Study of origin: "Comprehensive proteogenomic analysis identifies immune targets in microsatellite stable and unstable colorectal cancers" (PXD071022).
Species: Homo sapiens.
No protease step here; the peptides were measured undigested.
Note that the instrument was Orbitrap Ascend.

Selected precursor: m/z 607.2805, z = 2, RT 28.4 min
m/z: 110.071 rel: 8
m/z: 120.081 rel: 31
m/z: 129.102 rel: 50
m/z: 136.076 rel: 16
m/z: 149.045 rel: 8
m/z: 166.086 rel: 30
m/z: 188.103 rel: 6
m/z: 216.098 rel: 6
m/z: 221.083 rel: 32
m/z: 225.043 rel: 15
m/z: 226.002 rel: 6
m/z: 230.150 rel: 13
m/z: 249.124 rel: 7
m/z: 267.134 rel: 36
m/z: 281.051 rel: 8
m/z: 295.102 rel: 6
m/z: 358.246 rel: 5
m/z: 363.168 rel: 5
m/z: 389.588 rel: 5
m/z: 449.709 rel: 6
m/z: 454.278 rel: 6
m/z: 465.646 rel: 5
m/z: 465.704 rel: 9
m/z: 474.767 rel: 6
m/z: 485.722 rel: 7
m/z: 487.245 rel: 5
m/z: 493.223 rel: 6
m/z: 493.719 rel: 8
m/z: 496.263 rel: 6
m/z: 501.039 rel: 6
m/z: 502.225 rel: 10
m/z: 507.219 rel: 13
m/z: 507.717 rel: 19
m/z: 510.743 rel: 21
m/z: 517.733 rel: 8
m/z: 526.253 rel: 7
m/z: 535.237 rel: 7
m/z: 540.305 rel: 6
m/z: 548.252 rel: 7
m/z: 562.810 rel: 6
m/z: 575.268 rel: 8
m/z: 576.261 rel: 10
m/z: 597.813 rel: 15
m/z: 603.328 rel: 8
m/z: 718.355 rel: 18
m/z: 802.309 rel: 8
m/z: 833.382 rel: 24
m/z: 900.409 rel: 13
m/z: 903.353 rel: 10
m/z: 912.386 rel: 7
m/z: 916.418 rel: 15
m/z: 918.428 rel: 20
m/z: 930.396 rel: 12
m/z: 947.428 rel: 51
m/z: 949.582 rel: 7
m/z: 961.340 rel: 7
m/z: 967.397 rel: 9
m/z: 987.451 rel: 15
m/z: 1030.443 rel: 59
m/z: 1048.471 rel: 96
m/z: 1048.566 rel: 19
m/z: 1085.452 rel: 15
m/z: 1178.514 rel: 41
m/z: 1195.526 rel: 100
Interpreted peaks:
- 120.081: immonium F
- 166.086: y1
- 188.103: NT-CO internal
- 216.098: NT internal
- 230.150: b2
- 249.124: y2-H2O
- 267.134: y2
- 358.246: b3
- 363.168: y3-H2O
- 454.278: b4-H2O
- 465.704: b8-NH3^2+
- 603.328: b5
- 718.355: b6
- 833.382: b7
- 930.396: b8-NH3
- 947.428: b8
- 1048.471: b9
- 1085.452: y9
First choice: KTKNMDDNTF
Assignment confidence: 99%
Runners-up: none
Monoisotopic mass: 1212.5445 Da
Intensity explained: 36%
Protein: Protein phosphatase 1 regulatory subunit 3F (PPP1R3F, Q6ZSY5)
Protein positions: 342-351
Protein's organism: Homo sapiens
Precursor neutral mass: 1212.546 Da